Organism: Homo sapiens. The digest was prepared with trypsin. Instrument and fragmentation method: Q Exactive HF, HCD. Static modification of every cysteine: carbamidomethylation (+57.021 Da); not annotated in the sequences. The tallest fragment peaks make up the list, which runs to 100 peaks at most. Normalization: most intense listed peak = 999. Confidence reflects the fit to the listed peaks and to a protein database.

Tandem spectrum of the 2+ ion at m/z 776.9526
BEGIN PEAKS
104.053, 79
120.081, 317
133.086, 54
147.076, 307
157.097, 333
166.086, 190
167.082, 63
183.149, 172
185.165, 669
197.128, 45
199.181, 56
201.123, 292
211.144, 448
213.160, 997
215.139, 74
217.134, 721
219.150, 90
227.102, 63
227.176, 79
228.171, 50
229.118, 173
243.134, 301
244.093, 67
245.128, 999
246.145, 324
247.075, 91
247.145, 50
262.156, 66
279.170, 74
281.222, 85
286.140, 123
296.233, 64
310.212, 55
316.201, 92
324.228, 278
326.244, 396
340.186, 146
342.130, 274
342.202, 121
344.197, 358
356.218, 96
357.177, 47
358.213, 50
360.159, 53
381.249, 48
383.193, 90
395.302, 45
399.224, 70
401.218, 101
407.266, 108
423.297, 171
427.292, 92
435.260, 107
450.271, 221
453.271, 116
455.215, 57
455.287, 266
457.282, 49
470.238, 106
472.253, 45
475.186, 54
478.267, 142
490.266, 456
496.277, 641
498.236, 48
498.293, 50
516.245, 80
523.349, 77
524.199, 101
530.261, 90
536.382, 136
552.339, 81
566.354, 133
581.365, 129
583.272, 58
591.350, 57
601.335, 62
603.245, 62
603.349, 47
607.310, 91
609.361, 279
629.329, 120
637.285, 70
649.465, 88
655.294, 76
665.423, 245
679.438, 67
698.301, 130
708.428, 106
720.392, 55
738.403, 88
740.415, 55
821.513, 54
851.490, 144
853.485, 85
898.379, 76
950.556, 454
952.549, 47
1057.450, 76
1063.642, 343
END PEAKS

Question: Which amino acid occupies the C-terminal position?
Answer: Alanine [A].

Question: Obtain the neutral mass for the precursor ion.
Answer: Mass (neutral) 1551.891 Da, computed as (m/z − 1.00728) × 2.

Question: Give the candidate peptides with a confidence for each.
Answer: VILEPLIGDLPFVGA (high, 99%)

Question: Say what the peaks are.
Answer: 147.076 = y2 +GA, 246.145 = y3 +V, 490.266 = y5 +PF, 603.349 = y6 +L, 213.160 = b2 +VI, 326.244 = b3 +L, 455.287 = b4 +E, 552.339 = b5 +P, 665.423 = b6 +L, 950.556 = b9 +IGD, 1063.642 = b10 +L, 185.165 = a2, 427.292 = a4, 286.140 = int. IGD, 324.228 = int. PLI, 340.186 = int. LEP, 344.197 = int. PFV, 356.218 = int. ILE, 358.213 = int. LPF, 381.249 = int. PLIG, 383.193 = int. GDLP, 399.224 = int. LIGD, 401.218 = int. PFVG, 453.271 = int. ILEP, 457.282 = int. LPFV, 496.277 = int. PLIGD, 609.361 = int. PLIGDL, 120.081 = Imm-F

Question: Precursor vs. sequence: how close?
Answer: The calculated value is m/z 776.9529, and the resulting error is -0.4 ppm.

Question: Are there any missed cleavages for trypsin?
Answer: No missed cleavages.

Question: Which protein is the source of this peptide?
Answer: Extended synaptotagmin-1 (ESYT1, Q9BSJ8), residues 245 to 259.